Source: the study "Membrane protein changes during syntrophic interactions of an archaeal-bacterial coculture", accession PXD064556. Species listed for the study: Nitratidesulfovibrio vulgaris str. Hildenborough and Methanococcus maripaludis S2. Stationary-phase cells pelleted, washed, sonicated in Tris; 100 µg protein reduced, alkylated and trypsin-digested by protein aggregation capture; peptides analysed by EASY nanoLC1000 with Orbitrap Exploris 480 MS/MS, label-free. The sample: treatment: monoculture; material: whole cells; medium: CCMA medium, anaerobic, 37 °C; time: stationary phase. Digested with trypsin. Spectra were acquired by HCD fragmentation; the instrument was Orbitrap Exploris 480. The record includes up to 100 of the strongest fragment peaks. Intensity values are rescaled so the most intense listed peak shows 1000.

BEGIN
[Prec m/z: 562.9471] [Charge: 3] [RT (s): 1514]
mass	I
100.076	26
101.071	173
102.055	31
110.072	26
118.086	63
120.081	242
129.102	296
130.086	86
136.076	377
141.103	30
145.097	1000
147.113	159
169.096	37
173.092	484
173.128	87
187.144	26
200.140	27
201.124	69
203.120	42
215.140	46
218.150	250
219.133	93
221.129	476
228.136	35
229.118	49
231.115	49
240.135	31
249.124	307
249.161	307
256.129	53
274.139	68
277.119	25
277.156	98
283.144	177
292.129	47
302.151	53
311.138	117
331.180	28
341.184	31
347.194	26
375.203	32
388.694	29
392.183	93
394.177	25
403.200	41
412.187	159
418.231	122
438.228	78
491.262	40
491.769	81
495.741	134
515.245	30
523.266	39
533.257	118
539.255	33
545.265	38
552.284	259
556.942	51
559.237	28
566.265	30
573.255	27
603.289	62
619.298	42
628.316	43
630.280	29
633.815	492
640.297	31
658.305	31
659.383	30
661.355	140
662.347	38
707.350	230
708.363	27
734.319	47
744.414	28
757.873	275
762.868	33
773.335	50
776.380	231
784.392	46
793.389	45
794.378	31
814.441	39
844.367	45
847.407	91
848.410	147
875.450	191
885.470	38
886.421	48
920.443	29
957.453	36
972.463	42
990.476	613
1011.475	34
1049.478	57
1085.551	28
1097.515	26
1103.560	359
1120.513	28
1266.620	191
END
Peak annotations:
102.055	immonium E
120.081	immonium F
129.102	y1-H2O
130.086	y1-NH3
136.076	immonium Y
145.097	a2
147.113	y1
173.092	b2
200.140	y2-H2O
201.124	y2-NH3
218.150	y2
221.129	int. TF-CO
229.118	int. ID
231.115	int. TF-H2O
249.124	int. TF
249.161	int. YI-CO
256.129	b3-H2O
274.139	b3
277.156	int. YI
283.144	int. FY-CO
311.138	int. FY
331.180	y6(2+)
347.194	y3
388.694	y7(2+)
392.183	int. YID
394.177	int. TFY-H2O
403.200	b4-H2O
412.187	int. TFY
418.231	y4
438.228	y8(2+)
495.741	y9(2+)
515.245	y5-H2O
533.257	y5
539.255	int. FYID
552.284	y10(2+)
556.942	parent-H2O(3+)
566.265	b5-H2O
633.815	y11(2+)
661.355	y6
707.350	y12(2+)
757.873	y13(2+)
776.380	y7
784.392	y14-H2O(2+)
793.389	y14(2+)
794.378	b7-H2O
875.450	y8
972.463	y9-H2O
990.476	y9
1085.551	y10-H2O
1103.560	y10
1266.620	y11
Top hit: TATFYIDVDKDAEAK
Estimated probability: 99%
Formula: C75H115N17O27
Monoisotopic mass: 1685.8148 Da
Matched intensity: 80%
Bond coverage: 14 of 14
Protein match: Uncharacterized protein (MMP1021, Q6LYH0)
Neutral mass: 1685.819 Da